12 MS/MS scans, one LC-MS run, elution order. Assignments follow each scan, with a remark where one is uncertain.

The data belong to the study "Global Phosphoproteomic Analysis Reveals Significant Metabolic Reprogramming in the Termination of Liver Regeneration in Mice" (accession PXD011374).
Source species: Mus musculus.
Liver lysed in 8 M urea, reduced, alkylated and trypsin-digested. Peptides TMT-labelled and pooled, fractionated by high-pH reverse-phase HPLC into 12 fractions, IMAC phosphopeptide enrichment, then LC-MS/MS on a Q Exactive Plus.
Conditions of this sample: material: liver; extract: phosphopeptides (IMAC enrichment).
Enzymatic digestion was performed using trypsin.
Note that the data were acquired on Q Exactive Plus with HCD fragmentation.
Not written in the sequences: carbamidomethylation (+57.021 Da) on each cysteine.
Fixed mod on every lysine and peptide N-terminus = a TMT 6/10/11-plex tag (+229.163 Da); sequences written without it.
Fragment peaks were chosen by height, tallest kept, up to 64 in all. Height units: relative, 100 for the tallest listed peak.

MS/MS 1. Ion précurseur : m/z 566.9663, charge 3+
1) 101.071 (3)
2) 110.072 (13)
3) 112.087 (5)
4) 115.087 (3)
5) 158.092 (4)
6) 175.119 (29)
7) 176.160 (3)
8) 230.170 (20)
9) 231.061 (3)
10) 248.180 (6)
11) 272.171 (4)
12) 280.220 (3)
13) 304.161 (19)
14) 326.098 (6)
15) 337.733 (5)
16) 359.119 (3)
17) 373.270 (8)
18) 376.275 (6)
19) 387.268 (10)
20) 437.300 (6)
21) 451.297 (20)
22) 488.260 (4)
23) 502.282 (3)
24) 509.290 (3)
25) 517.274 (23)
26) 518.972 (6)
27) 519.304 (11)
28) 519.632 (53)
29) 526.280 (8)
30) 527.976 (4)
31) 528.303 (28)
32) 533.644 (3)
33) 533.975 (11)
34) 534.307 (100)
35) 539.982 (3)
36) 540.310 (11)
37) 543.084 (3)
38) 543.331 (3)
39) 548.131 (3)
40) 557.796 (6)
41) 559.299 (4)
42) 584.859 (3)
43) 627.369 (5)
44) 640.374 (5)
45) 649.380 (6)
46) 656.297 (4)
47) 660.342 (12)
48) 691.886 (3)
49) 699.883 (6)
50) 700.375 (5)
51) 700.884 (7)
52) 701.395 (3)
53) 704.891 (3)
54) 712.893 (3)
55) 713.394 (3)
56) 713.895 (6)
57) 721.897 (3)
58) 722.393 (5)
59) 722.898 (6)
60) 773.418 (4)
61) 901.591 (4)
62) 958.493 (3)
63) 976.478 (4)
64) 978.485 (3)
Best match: KSVQPTS(ph)EER (leaning); alternatively KSVQPT(ph)SEER (doubtful)
The peaks do not settle the modification site.
Protein: Septin-9 (Septin9, Q80UG5); Location: 324-333
Marked peaks (first sequence): 175.119 (y1); 304.161 (y2); 337.733 (b2(2+)); 387.268 (b3(2+)); 901.591 (b4); 451.297 (b4(2+)); 158.092 (y1-17); 584.859 (b7-98(2+)); 649.380 (b8-98(2+)); 713.895 (b9-98(2+)); 534.307 (parent-98(3+)); 101.071 (immonium Q); 112.087 (immonium R-17); 230.170 (whole tag)

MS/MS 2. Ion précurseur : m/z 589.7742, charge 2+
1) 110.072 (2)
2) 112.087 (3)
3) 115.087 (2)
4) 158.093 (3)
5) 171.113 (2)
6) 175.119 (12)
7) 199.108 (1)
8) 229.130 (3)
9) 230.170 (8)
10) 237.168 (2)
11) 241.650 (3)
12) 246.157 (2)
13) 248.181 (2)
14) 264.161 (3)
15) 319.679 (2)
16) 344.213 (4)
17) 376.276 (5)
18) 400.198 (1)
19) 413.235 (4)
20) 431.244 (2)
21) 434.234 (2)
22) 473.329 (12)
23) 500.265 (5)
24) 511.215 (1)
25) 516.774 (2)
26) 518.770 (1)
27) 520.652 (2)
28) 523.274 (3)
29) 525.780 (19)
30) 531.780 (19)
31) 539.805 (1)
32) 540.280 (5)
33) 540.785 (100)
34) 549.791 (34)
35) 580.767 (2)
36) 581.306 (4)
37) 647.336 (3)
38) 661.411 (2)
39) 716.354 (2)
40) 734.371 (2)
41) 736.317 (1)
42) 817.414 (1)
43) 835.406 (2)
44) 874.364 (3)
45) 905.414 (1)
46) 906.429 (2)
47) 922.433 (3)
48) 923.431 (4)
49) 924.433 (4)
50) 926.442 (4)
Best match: NSS(ph)FSTAR (leaning); alternatively NS(ph)SFSTAR (doubtful)
The peaks do not settle the modification site.
Protein: SH3 and PX domain-containing protein 2A (Sh3pxd2a, O89032); Location: 1006-1013
Marked peaks (first sequence): 175.119 (y1); 246.157 (y2); 434.234 (y4); 581.306 (y5); 344.213 (b1); 431.244 (b2); 158.093 (y1-17); 229.130 (y2-17); 413.235 (b2-18); 500.265 (b3-98); 647.336 (b4-98); 734.371 (b5-98); 835.406 (b6-98); 540.785 (parent-98(2+)); 580.767 (parent-18(2+)); 112.087 (immonium R-17); 230.170 (whole tag)

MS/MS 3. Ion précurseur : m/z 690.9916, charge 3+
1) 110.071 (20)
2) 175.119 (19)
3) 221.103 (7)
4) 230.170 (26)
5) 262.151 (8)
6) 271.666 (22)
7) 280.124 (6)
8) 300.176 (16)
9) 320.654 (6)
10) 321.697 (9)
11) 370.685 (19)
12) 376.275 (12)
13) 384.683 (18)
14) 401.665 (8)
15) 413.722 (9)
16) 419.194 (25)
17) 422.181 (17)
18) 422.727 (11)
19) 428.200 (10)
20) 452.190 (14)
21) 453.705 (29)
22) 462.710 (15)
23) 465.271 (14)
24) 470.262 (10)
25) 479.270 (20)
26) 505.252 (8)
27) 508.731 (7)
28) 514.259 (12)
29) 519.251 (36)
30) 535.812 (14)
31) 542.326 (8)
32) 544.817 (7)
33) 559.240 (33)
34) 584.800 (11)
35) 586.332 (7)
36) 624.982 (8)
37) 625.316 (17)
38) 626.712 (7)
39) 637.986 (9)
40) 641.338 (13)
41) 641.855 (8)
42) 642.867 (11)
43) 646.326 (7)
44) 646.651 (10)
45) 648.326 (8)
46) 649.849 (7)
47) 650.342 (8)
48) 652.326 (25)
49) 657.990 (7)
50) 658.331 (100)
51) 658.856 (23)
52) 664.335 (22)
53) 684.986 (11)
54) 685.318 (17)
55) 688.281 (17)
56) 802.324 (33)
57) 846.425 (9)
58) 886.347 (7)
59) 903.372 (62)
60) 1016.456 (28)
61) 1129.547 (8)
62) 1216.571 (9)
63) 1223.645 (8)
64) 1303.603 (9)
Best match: RSS(ph)GASSLLTNEHCSR (leaning); alternatively RS(ph)SGASSLLTNEHCSR (doubtful)
The peaks do not settle the modification site.
Protein: cGMP-inhibited 3',5'-cyclic phosphodiesterase 3B (Pde3b, Q61409); Location: 419-434
Marked peaks (first sequence): 175.119 (y1); 262.151 (y2); 422.181 (y3); 559.240 (y4); 280.124 (y4(2+)); 688.281 (y5); 802.324 (y6); 401.665 (y6(2+)); 903.372 (y7); 452.190 (y7(2+)); 1016.456 (y8); 508.731 (y8(2+)); 1129.547 (y9); 1216.571 (y10); 1303.603 (y11); 320.654 (b3(2+)); 384.683 (b5(2+)); 428.200 (b6(2+)); 584.800 (b9(2+)); 886.347 (y7-17); 542.326 (b3-98); 271.666 (b3-98(2+)); 300.176 (b4-98(2+)); 419.194 (b6-18(2+)); 422.727 (b7-98(2+)); 462.710 (b7-18(2+)); 479.270 (b8-98(2+)); 519.251 (b8-18(2+)); 535.812 (b9-98(2+)); 586.332 (b10-98(2+)); 658.331 (parent-98(3+)); 684.986 (parent-18(3+)); 685.318 (parent-17(3+)); 110.071 (immonium H); 230.170 (whole tag)

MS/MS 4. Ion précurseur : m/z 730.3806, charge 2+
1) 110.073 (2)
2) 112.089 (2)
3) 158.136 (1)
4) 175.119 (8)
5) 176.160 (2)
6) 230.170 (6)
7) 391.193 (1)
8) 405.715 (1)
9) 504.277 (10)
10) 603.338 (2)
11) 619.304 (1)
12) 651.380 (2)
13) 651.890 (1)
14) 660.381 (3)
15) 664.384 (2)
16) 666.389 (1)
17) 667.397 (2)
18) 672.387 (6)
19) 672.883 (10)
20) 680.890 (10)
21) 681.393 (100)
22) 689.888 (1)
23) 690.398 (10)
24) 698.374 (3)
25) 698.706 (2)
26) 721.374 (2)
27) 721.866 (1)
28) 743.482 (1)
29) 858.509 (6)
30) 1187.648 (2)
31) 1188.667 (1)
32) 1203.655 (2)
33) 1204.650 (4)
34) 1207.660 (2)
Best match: S(ph)KSDLSER (tentative); alternatively SKS(ph)DLSER (tentative)
The peaks do not settle the modification site.
Protein: Protein FAM110A (Fam110a, Q8R184); Location: 188-195
Marked peaks (first sequence): 175.119 (y1); 391.193 (y3); 504.277 (y4); 619.304 (y5); 743.482 (b3-98); 858.509 (b4-98); 1187.648 (b7-98); 681.393 (parent-98(2+)); 721.374 (parent-18(2+)); 721.866 (parent-17(2+)); 230.170 (whole tag)

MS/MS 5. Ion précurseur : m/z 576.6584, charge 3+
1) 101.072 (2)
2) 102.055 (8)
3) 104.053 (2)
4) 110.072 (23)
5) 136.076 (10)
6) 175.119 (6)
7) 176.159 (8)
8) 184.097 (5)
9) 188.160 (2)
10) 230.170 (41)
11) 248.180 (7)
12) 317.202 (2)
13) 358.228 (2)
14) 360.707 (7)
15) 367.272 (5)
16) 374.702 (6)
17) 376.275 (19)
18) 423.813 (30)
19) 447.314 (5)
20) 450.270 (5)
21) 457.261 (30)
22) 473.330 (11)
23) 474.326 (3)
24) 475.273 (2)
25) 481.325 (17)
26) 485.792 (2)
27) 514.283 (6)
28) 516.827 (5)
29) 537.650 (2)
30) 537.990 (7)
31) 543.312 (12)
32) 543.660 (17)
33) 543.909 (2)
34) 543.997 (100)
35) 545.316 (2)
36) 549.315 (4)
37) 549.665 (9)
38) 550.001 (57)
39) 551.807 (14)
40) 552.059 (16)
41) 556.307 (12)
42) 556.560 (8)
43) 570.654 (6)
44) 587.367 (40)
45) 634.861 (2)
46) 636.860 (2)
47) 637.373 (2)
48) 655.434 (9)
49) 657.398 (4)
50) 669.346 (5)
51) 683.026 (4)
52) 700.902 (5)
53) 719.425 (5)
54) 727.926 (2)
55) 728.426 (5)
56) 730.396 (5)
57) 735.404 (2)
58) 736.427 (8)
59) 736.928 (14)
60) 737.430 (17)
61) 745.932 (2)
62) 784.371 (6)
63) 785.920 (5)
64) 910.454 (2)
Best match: SAS(ph)PDDIKK (confident)
Matched intensity: 44%; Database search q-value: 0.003; Protein: DnaJ homolog subfamily B member 2 (Dnajb2, Q9QYI5); Location: 13-21; Stretches of unproven order: A2-S3, P4-D5
Marked peaks: 376.275 (y1); 367.272 (y2(2+)); 423.813 (y3(2+)); 481.325 (y4(2+)); 587.367 (y6(2+)); 317.202 (b1); 657.398 (y8-98(2+)); 457.261 (b3-98); 669.346 (b5-98); 784.371 (b6-98); 543.997 (parent-98(3+)); 570.654 (parent-18(3+)); 230.170 (whole tag)

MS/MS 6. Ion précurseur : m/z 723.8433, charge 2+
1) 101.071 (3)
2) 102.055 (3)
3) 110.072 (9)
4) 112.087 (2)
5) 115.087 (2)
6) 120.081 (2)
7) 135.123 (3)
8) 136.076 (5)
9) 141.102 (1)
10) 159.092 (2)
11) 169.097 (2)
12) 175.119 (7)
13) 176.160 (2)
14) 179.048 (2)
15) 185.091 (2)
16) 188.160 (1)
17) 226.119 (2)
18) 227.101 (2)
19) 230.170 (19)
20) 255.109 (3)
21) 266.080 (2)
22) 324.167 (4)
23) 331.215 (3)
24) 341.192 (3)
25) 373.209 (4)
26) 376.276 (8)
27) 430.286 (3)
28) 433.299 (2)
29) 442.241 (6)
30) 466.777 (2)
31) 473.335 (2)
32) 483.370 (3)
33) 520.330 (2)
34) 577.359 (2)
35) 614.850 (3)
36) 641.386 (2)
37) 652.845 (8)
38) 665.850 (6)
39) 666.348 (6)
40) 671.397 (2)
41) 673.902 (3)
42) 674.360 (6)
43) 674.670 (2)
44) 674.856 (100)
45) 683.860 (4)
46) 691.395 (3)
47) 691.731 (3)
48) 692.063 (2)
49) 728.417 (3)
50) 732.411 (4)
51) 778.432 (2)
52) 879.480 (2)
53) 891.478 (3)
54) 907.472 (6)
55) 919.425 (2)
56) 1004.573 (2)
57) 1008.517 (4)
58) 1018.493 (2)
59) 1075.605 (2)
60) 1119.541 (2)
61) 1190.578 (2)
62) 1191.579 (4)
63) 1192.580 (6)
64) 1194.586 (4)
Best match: TVFNSETPS(ph)R (fairly confident)
Matched intensity: 56%; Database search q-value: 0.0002; Protein: Target of Myb1 membrane trafficking protein (Tom1, O88746); Location: 168-177; Stretches of unproven order: P8-S9
Marked peaks: 175.119 (y1); 331.215 (b1); 430.286 (b2); 577.359 (b3); 691.395 (b4); 778.432 (b5); 907.472 (b6); 1008.517 (b7); 341.192 (y3-98); 442.241 (y4-98); 919.425 (y8-98); 1018.493 (y9-98); 674.360 (b4-17); 879.480 (a6); 674.856 (parent-98(2+)); 102.055 (immonium E); 112.087 (immonium R-17); 120.081 (immonium F); 230.170 (whole tag)

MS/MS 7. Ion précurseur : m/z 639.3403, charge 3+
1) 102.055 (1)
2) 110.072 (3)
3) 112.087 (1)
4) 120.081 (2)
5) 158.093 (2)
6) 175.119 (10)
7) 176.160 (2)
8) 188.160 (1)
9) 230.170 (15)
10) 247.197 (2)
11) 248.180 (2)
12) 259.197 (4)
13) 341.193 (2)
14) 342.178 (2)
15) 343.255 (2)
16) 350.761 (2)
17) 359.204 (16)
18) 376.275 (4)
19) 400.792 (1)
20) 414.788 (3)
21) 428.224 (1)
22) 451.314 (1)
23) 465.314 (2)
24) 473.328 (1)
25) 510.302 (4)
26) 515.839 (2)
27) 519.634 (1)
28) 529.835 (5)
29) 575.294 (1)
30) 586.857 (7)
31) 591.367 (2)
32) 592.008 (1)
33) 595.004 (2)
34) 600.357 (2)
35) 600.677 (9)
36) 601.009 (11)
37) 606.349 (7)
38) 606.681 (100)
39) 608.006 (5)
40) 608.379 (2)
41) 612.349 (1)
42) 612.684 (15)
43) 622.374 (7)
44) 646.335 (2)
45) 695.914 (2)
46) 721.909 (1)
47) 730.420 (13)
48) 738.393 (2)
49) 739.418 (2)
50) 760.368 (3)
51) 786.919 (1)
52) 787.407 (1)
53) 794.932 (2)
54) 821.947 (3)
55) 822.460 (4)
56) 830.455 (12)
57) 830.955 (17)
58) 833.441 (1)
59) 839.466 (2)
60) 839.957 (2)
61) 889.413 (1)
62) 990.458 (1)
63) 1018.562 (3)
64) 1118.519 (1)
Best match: LKQTENAFS(ph)PSR (confident)
Matched intensity: 61%; Protein: Caldesmon 1 (Cald1, E9QA16); Location: 246-257; Stretches of unproven order: P10-S11
Marked peaks: 175.119 (y1); 359.204 (y3); 343.255 (b1); 350.761 (b2(2+)); 414.788 (b3(2+)); 465.314 (b4(2+)); 529.835 (b5(2+)); 586.857 (b6(2+)); 622.374 (b7(2+)); 695.914 (b8(2+)); 158.093 (y1-17); 341.193 (y3-18); 342.178 (y3-17); 428.224 (y4-98); 575.294 (y5-98); 646.335 (y6-98); 760.368 (y7-98); 889.413 (y8-98); 990.458 (y9-98); 1118.519 (y10-98); 738.393 (y11-98(2+)); 730.420 (b9-98(2+)); 822.460 (b11-98(2+)); 606.681 (parent-98(3+)); 102.055 (immonium E); 112.087 (immonium R-17); 120.081 (immonium F); 230.170 (whole tag)

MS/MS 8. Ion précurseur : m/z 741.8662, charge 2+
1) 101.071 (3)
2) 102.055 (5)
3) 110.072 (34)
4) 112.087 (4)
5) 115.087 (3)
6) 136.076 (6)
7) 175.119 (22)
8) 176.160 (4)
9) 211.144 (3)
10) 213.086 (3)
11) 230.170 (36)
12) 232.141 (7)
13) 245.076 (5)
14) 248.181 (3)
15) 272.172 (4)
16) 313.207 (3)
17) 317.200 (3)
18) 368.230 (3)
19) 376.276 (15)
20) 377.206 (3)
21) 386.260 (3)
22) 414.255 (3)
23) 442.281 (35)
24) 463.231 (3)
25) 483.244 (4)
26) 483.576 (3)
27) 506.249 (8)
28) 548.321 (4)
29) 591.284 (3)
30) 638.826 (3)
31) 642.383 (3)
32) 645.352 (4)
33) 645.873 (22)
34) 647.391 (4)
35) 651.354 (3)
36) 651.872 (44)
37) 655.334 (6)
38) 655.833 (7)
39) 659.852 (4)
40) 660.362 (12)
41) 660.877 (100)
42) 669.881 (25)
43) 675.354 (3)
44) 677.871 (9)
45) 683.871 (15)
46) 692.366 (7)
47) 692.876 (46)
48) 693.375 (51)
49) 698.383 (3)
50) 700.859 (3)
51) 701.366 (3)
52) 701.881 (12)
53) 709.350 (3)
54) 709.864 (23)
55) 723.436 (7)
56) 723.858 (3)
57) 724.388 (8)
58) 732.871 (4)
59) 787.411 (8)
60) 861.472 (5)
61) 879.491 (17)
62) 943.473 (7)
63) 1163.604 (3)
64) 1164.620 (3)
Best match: M(ox)EPLASS(ph)PLGR (fairly confident); alternatively M(ox)EPLAS(ph)SPLGR (doubtful)
The peaks do not settle the modification site.
Matched intensity: 35%; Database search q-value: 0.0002; Protein: Nuclear receptor coactivator 3 (Ncoa3, O09000); Location: 919-929; Stretches of unproven order: P3-S7, P8-L9
Marked peaks (first sequence): 175.119 (y1); 232.141 (y2); 442.281 (y4); 377.206 (b1); 506.249 (b2); 943.473 (b7-98); 692.876 (parent-98(2+)); 709.864 (parent-64(2+)); 102.055 (immonium E); 112.087 (immonium R-17); 230.170 (whole tag); 693.375 (parent-98(2+) 13C)

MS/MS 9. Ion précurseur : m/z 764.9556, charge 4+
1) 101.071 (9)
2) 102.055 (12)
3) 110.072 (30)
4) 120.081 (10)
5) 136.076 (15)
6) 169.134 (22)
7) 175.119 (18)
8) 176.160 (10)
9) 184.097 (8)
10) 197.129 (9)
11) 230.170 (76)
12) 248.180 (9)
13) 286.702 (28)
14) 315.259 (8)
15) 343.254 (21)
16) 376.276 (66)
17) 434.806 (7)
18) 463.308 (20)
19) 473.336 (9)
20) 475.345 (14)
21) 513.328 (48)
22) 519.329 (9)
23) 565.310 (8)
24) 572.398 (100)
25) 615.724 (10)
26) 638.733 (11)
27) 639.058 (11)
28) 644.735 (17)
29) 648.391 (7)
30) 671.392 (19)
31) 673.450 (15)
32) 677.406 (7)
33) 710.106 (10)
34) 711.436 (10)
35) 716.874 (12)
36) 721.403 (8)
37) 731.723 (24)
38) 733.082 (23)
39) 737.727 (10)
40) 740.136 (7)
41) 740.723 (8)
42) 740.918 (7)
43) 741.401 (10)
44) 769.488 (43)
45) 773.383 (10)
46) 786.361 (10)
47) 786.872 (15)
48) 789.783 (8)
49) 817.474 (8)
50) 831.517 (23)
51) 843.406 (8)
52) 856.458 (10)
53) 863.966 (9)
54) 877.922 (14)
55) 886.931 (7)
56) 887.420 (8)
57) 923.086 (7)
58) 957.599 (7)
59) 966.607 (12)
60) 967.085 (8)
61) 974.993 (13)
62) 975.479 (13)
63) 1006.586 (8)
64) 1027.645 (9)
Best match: KSPSGPVKS(ph)PPLSPVGTTPVK (leaning); alternatively KS(ph)PSGPVKSPPLSPVGTTPVK (doubtful); alternatively KSPS(ph)GPVKSPPLSPVGTTPVK (doubtful)
The peaks do not settle the modification site.
Protein: Ashwin (Q922M7); Location: 181-201
Marked peaks (first sequence): 376.276 (y1); 475.345 (y2); 572.398 (y3); 286.702 (y3(2+)); 673.450 (y4); 831.517 (y6); 1027.645 (y8); 711.436 (y12(2+)); 648.391 (b12(3+)); 677.406 (b13(3+)); 769.488 (b9-98(2+)); 923.086 (b12-98(2+)); 966.607 (b13-98(2+)); 1006.586 (b13-18(2+)); 230.170 (whole tag)

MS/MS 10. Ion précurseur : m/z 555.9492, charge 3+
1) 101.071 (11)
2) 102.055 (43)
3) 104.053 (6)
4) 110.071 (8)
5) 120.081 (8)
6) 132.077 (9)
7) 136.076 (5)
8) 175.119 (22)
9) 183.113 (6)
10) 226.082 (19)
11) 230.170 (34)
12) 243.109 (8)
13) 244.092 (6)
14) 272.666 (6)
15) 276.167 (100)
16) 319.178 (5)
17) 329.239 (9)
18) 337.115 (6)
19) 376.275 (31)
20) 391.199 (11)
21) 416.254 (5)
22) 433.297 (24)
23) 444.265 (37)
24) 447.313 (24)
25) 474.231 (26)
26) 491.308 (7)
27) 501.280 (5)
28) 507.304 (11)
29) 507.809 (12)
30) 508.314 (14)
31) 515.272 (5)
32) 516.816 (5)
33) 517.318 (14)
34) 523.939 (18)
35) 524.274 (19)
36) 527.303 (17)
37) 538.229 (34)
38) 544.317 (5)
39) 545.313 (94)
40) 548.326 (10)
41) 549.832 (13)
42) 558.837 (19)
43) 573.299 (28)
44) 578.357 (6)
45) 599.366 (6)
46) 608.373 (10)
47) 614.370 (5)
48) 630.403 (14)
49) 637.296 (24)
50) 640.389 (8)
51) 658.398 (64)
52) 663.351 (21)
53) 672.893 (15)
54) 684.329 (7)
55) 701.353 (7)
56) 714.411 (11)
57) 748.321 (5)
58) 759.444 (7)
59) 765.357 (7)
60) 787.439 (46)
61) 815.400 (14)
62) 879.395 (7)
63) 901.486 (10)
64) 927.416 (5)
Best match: VDTLENQVM(ox)DTR (confident)
Matched intensity: 64%; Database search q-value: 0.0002; Protein: Glutathione S-transferase Mu 3 (Gstm3, P19639); Location: 97-108; Stretches of unproven order: M9-D10
Marked peaks: 175.119 (y1); 276.167 (y2); 538.229 (y4); 637.296 (y5); 765.357 (y6); 879.395 (y7); 329.239 (b1); 444.265 (b2); 545.313 (b3); 658.398 (b4); 787.439 (b5); 901.486 (b6); 474.231 (y4-64); 573.299 (y5-64); 815.400 (y7-64); 527.303 (b3-18); 640.389 (b4-18); 517.318 (a3); 630.403 (a4); 759.444 (a5); 226.082 (int. EN-18); 243.109 (int. NQ); 244.092 (int. EN); 101.071 (immonium Q); 102.055 (immonium E); 104.053 (immonium M); 230.170 (whole tag)

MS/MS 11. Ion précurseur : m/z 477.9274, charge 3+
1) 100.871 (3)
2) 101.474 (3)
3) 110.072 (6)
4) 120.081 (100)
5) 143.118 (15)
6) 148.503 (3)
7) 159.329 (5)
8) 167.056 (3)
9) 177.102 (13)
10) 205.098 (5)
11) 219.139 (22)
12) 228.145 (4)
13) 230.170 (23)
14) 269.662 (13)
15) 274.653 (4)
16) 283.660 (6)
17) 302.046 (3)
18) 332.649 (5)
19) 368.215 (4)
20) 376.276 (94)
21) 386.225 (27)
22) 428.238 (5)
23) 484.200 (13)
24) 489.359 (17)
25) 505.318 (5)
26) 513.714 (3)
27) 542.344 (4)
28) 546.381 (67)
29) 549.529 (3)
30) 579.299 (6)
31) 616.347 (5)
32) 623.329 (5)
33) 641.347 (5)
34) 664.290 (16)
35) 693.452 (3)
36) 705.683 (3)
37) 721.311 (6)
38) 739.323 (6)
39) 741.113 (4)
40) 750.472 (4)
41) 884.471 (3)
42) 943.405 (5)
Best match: SS(ph)PTGFGIK (leaning); alternatively S(ph)SPTGFGIK (doubtful)
The peaks do not settle the modification site.
Protein: Zinc finger CCCH-type antiviral protein 1 (Zc3hav1, Q3UPF5); Location: 489-497
Marked peaks (first sequence): 376.276 (y1); 489.359 (y2); 546.381 (y3); 693.452 (y4); 750.472 (y5); 484.200 (b2); 739.323 (b5); 943.405 (b7); 386.225 (b2-98); 664.290 (b4-18); 641.347 (b5-98); 721.311 (b5-18); 177.102 (int. GF-28); 205.098 (int. GF); 120.081 (immonium F); 230.170 (whole tag)

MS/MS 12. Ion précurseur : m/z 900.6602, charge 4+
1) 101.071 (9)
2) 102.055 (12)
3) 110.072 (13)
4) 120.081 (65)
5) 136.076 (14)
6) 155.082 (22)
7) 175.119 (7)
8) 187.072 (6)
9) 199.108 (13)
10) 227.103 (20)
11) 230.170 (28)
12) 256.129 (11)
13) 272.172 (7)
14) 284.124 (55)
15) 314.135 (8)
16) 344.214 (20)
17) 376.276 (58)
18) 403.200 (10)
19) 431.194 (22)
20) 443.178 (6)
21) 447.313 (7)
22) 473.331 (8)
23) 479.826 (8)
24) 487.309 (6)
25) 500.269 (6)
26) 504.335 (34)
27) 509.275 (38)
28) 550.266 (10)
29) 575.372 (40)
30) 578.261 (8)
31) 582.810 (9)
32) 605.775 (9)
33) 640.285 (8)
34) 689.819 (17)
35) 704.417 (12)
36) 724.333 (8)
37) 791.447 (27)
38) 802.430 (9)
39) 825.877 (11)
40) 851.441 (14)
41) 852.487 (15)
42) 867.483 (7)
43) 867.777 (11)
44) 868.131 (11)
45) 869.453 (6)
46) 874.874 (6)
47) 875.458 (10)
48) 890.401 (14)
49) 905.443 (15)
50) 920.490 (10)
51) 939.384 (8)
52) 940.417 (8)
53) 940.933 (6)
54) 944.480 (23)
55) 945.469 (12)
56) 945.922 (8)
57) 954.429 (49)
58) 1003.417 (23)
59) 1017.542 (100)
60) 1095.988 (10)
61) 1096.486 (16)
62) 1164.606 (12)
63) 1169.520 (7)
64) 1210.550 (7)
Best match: NPYRDS(ph)PAS(ph)VSGQEQPGEFFPESEAQK (confident)
Matched intensity: 80%; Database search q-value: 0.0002; Protein: Protein transport protein Sec16B (Sec16b, Q91XT4); Location: 177-203; Stretches of unproven order: P2-D5, S6-A8, S9-Q13, P16-F19
Marked peaks: 376.276 (y1); 504.335 (y2); 575.372 (y3); 704.417 (y4); 791.447 (y5); 920.490 (y6); 1017.542 (y7); 509.275 (y7(2+)); 1164.606 (y8); 582.810 (y8(2+)); 344.214 (b1); 875.458 (b5); 1210.550 (b8); 605.775 (b8(2+)); 874.874 (b13(2+)); 939.384 (b14(2+)); 1003.417 (b15(2+)); 487.309 (y2-17); 500.269 (y7-18(2+)); 944.480 (b6-98); 640.285 (b9-98(2+)); 689.819 (b10-98(2+)); 825.877 (b13-98(2+)); 890.401 (b14-98(2+)); 954.429 (b15-98(2+)); 1095.988 (b18-98(2+)); 1169.520 (b19-98(2+)); 155.082 (int. PG); 187.072 (int. GE); 199.108 (int. PE-28); 227.103 (int. PE); 284.124 (int. PGE); 314.135 (int. PES); 431.194 (int. PGEF); 443.178 (int. PESE); 578.261 (int. PGEFF); 101.071 (immonium Q); 102.055 (immonium E); 120.081 (immonium F); 136.076 (immonium Y); 230.170 (whole tag); 1096.486 (b18-98(2+) 13C)